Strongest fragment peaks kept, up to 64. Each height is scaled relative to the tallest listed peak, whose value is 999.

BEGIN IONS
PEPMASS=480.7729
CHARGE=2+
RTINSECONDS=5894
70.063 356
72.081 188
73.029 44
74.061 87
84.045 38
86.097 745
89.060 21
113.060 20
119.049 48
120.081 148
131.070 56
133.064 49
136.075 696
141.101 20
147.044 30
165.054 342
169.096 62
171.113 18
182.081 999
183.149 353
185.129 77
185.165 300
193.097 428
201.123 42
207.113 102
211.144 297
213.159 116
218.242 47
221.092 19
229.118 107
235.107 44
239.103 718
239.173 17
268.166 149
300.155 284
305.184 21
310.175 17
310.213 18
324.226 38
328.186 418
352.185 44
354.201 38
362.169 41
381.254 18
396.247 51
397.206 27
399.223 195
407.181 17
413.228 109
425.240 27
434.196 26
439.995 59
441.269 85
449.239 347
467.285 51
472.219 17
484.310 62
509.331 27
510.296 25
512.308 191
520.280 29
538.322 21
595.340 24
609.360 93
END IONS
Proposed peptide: LVDLAPLGY (confidence 0.99)
Modifications: none
Molecular formula: C46H73N9O13
Precursor error: -1.6 ppm
Backbone bonds with an ion: 7 of 8
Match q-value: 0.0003
Organism: Homo sapiens
Measured neutral mass: 959.531 Da
Identified fragments: 182.081 = y1; 239.103 = y2; 352.185 = y3; 449.239 = y4; 520.280 = y5; 213.159 = b2; 328.186 = b3; 441.269 = b4; 512.308 = b5; 609.360 = b6; 221.092 = y2-H2O; 310.175 = b3-H2O; 185.165 = a2; 484.310 = a5; 141.101 = int AP-CO; 169.096 = int AP; 171.113 = int LG; 183.149 = int PL-CO; 185.129 = int LA; 201.123 = int DL-CO; 211.144 = int PL; 229.118 = int DL; 268.166 = int PLG; 300.155 = int DLA; 397.206 = int DLAP; 399.223 = int VDLA; 70.063 = imm(P); 72.081 = imm(V); 86.097 = imm(L/I); 136.075 = imm(Y)

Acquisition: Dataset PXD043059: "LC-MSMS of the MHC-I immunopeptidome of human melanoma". The sample was prepared from Homo sapiens. Measurement was carried out with no protease digestion. Data acquired on orbitrap.